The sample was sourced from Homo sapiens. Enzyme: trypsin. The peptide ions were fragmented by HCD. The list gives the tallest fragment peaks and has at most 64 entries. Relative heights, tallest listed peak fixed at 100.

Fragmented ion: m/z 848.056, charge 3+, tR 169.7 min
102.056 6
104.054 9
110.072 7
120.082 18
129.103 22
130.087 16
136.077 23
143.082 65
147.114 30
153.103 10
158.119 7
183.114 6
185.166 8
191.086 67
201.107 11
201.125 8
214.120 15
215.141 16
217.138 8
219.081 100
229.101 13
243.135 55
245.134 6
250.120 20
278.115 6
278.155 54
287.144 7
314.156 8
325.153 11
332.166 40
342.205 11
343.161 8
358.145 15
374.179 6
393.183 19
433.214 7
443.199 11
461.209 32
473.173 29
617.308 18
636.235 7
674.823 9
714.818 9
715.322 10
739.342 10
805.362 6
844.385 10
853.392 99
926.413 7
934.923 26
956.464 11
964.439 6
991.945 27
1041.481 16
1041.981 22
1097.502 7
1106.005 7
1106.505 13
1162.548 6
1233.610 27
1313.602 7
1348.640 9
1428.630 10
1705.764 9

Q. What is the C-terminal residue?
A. The residue is lysine (K).

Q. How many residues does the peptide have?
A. It has 21 residues.

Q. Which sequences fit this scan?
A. SMLEVNYPMEN[+0.9840]GIVRNWDDMK
Estimated confidence: very strong
Alternative assignments: none in contention

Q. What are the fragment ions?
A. 147.114 = y1, 278.155 = y2, 393.183 = y3, 964.439 = y7, 1233.610 = y10, 617.308 = y10++, 1348.640 = y11, 674.823 = y11++, 739.342 = y12++, 1705.764 = y14, 853.392 = y14++, 934.923 = y15++, 991.945 = y16++, 1041.481 = y17++, 1106.005 = y18++, 1162.548 = y19++, 219.081 = b2, 332.166 = b3, 461.209 = b4, 129.103 = y1-H2O, 130.087 = y1-NH3, 844.385 = y14-H2O++, 926.413 = y15-NH3++, 314.156 = b3-H2O, 443.199 = b4-H2O, 191.086 = a2, 433.214 = a4, 201.107 = PM-CO internal, 214.120 = VN internal, 215.141 = LE-CO internal, 217.138 = ML-CO internal, 229.101 = PM internal, 243.135 = LE internal, 245.134 = ML internal, 250.120 = NY-CO internal, 278.115 = NY internal, 325.153 = EVN-H2O internal, 342.205 = LEV internal, 343.161 = EVN internal, 358.145 = PME internal, 374.179 = MLE internal, 473.173 = PMEN[+0.9840] internal, 102.056 = E immonium, 104.054 = M immonium, 136.077 = Y immonium, 1041.981 = y17++ isotope, 1106.505 = y18++ isotope